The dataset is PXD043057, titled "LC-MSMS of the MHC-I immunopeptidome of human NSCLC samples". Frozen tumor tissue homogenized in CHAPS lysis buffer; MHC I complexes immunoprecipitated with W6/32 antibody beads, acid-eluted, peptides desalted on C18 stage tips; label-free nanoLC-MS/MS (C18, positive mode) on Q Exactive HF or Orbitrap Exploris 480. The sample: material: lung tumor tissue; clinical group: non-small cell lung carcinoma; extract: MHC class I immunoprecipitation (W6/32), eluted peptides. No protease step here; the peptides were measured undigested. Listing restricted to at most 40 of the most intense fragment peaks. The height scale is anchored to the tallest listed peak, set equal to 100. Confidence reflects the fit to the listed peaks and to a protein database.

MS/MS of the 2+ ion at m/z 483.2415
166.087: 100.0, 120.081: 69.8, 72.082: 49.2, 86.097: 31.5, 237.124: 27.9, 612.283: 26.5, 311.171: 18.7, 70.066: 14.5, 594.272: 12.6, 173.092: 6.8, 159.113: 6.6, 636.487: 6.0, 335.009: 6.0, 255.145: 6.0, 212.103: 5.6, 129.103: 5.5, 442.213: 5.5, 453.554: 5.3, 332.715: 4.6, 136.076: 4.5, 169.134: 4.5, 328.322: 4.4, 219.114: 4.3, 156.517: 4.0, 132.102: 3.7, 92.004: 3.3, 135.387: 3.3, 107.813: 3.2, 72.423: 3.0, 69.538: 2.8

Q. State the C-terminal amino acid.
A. Phenylalanine, i.e. F.

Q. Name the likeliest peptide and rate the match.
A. NPVMSTVAF
ID confidence: 99%

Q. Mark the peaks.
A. 166.087 -> y1, 120.081 -> imm. F, 72.082 -> imm. V, 237.124 -> y2, 612.283 -> b6-H2O, 311.171 -> b3, 70.066 -> imm. P, 212.103 -> b2, 442.213 -> b4, 219.114 -> y2-H2O

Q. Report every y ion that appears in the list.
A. y1 and y2.

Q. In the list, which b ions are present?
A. b2, b3 and b4.

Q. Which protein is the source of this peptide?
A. SWI/SNF complex subunit SMARCC1 (SMARCC1, Q92922), residues 693 to 701; number of other genes with the same peptide: 1.